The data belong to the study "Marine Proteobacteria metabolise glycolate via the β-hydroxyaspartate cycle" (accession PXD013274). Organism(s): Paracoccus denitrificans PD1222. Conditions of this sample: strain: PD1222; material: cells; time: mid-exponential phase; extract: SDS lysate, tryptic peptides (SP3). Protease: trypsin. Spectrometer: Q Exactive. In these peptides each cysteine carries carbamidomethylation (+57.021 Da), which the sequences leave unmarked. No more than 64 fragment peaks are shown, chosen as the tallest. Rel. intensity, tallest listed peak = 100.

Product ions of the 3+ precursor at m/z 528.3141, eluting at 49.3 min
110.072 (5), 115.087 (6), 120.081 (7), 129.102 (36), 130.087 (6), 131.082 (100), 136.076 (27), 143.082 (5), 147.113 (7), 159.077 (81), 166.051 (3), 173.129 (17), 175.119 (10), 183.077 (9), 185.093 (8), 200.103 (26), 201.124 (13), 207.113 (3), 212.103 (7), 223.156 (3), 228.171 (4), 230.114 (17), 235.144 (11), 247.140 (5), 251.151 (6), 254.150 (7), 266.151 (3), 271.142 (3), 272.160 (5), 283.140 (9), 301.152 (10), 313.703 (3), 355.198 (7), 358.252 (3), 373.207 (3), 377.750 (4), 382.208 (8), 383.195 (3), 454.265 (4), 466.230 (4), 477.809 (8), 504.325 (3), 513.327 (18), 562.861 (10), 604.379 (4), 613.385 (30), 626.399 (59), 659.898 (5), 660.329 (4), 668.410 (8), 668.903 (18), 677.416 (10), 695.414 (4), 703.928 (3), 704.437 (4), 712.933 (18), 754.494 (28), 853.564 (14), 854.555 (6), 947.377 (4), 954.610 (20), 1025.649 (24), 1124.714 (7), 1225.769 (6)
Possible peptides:
1. SAAQTVATVKPLQIR | 99%
Molecular formula: C69H123N21O21; Monoisotopic mass: 1581.9202 Da; Intensity explained: 76%; Cleavages seen: 10 of 14; Protein match: Probable septum site-determining protein MinC (minC, A1BB80); Protein positions: 6-20; Organism: Paracoccus denitrificans; Residues the ladder does not order: S1-A2, P11-I14
Fragment assignments:
- internal AA-CO, 115.09
- a2+, 131.08
- internal AA, 143.08
- b2+, 159.08
- internal TV-CO, 173.13
- y1+, 175.12
- internal AQ, 200.10
- internal TV, 201.12
- b3-H2O+, 212.10
- internal VK, 228.17
- b3+, 230.11
- internal TVA-H2O, 254.15
- internal AAQ, 271.14
- internal TVA, 272.16
- internal AQT-H2O, 283.14
- internal AQT, 301.15
- y5++, 313.70
- internal TVAT, 373.21
- y6++, 377.75
- y8++, 477.81
- y9-H2O++, 504.33
- y9++, 513.33
- y10++, 562.86
- y11-H2O++, 604.38
- y11++, 613.39
- y5+, 626.40
- y12-H2O++, 668.41
- y12-NH3++, 668.90
- y12++, 677.42
- y13-H2O++, 703.93
- y13++, 712.93
- y6+, 754.49
- y7+, 853.56
- y8+, 954.61
- y9+, 1025.65
- y10+, 1124.71
- y11+, 1225.77